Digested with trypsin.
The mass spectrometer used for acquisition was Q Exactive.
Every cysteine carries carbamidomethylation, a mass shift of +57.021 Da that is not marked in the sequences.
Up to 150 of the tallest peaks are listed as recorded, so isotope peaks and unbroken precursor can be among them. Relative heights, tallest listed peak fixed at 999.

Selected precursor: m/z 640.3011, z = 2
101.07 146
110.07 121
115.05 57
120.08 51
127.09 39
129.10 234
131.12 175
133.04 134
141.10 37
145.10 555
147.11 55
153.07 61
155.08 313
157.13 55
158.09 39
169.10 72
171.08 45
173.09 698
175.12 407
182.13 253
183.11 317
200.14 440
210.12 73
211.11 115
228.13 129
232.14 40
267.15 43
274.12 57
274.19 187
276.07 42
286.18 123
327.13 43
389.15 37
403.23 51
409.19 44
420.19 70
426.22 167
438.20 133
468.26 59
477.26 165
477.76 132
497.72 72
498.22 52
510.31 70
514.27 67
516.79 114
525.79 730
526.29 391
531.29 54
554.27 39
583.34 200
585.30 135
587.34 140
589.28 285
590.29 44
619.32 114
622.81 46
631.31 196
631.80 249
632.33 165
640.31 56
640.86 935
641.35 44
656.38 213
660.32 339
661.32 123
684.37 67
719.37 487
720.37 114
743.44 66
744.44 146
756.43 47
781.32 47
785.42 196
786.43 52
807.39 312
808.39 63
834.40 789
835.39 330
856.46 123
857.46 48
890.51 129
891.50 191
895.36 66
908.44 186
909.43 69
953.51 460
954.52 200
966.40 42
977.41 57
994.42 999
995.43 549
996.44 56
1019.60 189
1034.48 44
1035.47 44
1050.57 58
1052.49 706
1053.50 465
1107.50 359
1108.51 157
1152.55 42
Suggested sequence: TALCDSTQEVR [99%]
Theoretical neutral mass: 1278.5874 Da; Error: +0.2 ppm; Intensity explained: 35%; Precursor neutral mass: 1278.588 Da; Residues the ladder does not order: T1-A2, S6-T7
Ions assigned:
101.07  immonium Q
133.04  immonium C(cam)
145.10  a2
155.08  b2-H2O
158.09  y1-NH3
173.09  b2
175.12  y1
274.19  y2
286.18  b3
389.15  int LCD
403.23  y3
497.72  y8²⁺
498.22  y8²⁺+i
514.27  y4-NH3
531.29  y4
719.37  y6
834.40  y7
835.39  y7+i
994.42  y8
995.43  y8+i
996.44  y8+2i
1107.50  y9
1108.51  y9+i